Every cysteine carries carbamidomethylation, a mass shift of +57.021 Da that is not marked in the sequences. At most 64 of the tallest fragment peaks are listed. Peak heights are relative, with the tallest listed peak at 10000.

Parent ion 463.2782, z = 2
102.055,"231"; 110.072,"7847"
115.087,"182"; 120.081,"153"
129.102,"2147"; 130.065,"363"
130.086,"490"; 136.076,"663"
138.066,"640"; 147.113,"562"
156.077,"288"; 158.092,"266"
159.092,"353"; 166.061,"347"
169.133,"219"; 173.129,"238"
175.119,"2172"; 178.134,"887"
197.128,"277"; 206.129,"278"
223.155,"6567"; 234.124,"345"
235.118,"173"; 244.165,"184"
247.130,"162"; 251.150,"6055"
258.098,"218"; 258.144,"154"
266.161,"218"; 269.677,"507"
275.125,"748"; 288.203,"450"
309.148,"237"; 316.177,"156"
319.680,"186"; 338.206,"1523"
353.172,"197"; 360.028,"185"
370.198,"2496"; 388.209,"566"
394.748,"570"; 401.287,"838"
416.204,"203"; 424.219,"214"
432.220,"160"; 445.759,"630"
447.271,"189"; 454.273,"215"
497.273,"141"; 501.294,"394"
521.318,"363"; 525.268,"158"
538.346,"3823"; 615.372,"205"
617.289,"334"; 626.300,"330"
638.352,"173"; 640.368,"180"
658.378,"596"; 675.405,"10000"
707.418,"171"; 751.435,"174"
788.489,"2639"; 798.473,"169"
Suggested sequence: HLHHLLR
Estimated confidence: 99%
Other possibilities: n/a
Mods: none | Elemental formula: C42H68N16O8 | Calculated mass: 924.5406 Da | Precursor mass error: +1.3 ppm | Explained intensity: 79% | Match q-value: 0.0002 | Precursor neutral mass: 924.542 Da | Order taken from the database: none
Annotated peaks: 110.07 -> immonium H, 158.09 -> y1-NH3, 175.12 -> y1, 223.16 -> a2, 247.13 -> internal-HH-CO, 251.15 -> b2, 269.68 -> y4++, 275.13 -> internal-HH, 288.20 -> y2, 319.68 -> b5++, 338.21 -> y5++, 370.20 -> b3-H2O, 388.21 -> b3, 394.75 -> y6++, 401.29 -> y3, 454.27 -> p-H2O++, 497.27 -> a4, 501.29 -> internal-LHHL, 521.32 -> y4-NH3, 525.27 -> b4, 538.35 -> y4, 638.35 -> b5, 658.38 -> y5-NH3, 675.41 -> y5, 751.44 -> b6, 788.49 -> y6

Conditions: The digesting enzyme was trypsin. The measurements were made on Q Exactive HF-X.